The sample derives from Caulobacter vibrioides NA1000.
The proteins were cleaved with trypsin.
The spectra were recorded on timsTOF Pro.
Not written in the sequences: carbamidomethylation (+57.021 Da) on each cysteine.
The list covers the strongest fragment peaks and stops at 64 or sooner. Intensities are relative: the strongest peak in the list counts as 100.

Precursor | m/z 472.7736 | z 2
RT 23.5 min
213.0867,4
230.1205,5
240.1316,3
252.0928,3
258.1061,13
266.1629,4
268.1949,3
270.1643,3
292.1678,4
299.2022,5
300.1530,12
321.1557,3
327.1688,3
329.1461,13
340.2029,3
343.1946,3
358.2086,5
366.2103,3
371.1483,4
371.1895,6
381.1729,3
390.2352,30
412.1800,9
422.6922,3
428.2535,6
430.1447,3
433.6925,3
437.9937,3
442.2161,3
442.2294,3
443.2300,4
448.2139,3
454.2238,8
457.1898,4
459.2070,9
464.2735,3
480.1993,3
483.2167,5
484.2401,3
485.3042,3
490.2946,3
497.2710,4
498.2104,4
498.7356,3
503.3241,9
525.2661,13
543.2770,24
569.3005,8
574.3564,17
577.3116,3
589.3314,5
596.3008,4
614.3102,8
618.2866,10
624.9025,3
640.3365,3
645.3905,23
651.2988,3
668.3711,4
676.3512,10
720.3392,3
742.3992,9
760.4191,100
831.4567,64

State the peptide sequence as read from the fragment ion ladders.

For precursor m/z 472.7736 and charge 2+: neutral mass 943.533 Da.

Reading from the C-terminal end, the y series starts at water plus a proton (19.018):
y(n) 390.2352: +371.2174 = an unassigned stretch
y(n) 503.3241: +113.0889 = L/I
y(n) 574.3564: +71.0323 = A
y(n) 645.3905: +71.0341 = A
y(n) 760.4191: +115.0286 = D
y(n) 831.4567: +71.0376 = A
Whole peptide (MH+) minus the last y ion: 113.08 = L/I

b ions read from the N-terminal end; the starting point is a proton (1.007):
b(n) 300.1530: +299.1457 = a gap (could be L/I + W, in either order)
b(n) 371.1895: +71.0365 = A
b(n) 442.2294: +71.0399 = A

What the steps support is LADAAL[371.2174 Da]; they leave the rest open. I and L are not distinguished.

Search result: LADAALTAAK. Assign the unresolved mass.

TAAK weighs 371.217, for the gap of 371.2174.
The whole peptide comes to 943.534 Da, against 943.533 measured.

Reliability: 0.99
Ions assigned:
m/z 258.1061: ADA internal
m/z 300.1530: b_3
m/z 329.1461: ADAA internal
m/z 343.1946: a_4
m/z 371.1895: b_4
m/z 390.2352: y_4
m/z 442.2294: b_5
m/z 485.3042: y_5-H2O
m/z 503.3241: y_5
m/z 574.3564: y_6
m/z 645.3905: y_7
m/z 760.4191: y_8
m/z 831.4567: y_9